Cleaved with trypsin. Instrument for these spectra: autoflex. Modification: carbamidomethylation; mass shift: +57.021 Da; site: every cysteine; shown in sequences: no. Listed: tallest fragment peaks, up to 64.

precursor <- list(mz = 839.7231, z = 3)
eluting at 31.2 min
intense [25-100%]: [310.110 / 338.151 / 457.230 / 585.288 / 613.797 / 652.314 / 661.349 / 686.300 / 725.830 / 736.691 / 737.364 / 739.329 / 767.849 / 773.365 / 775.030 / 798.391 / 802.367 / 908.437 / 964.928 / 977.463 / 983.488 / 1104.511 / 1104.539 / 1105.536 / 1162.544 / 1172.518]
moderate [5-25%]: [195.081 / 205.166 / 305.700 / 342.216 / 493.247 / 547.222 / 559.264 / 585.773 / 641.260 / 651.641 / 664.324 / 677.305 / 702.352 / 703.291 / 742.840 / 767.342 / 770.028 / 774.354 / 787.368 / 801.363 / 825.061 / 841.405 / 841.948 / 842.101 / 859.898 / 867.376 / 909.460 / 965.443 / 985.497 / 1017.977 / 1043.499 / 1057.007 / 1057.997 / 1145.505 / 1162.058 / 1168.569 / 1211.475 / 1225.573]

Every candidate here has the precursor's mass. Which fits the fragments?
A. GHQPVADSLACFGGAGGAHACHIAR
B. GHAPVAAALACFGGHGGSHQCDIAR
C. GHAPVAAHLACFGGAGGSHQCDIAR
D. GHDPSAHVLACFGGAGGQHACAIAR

It's D: GHDPSAHVLACFGGAGGQHACAIAR. Matched ions (b and y): 1 for A, 1 for B, 1 for C and 16 for D.

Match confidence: 0.99
Explained peaks:
b4-H2O++	195.08
b3+	310.11
y3-NH3+	342.22
b10++	493.25
b6-H2O+	547.22
y6+	661.35
y22+++	736.69
b15++	739.33
b16++	767.85
a8+	773.37
y23+++	775.03
y7+	798.39
b8+	801.36
y16++	802.37
y18++	908.44
y9+	983.49
b10+	985.50
y22++	1104.54
b11+	1145.51
y23++	1162.06
y12+	1168.57
y13+	1225.57